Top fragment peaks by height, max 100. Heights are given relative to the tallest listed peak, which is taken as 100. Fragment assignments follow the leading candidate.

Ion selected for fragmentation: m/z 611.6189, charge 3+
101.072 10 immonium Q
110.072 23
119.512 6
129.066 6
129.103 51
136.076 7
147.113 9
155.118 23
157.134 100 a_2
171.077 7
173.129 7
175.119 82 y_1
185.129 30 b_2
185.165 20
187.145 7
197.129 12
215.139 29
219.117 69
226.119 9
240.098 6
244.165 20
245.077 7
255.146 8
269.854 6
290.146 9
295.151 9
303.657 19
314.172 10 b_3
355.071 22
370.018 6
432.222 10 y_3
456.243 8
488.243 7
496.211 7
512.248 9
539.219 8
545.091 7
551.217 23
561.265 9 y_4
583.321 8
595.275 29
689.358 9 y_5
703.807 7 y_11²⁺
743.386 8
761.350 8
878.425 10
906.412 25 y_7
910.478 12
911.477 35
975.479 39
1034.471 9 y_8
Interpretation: AIEIDEQQGC[Carbamidomethyl]KEQER
P(correct): 0.99
PTMs: carbamidomethylation on C10; Monoisotopic mass: 1831.8370 Da; Mass error: -1.2 ppm; Share of listed intensity explained: 33%; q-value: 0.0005; Protein: FGFR1 oncogene partner 2 (FGFR1OP2, Q9NVK5)

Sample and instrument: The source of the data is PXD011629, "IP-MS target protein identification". Experimental condition: material: SDS-PAGE gel band of immunoprecipitate; treatment: immunoprecipitation with monoclonal antibody; extract: antibody pull-down, in-gel digest. Digestion enzyme: trypsin. The experiment used HCD for fragmentation.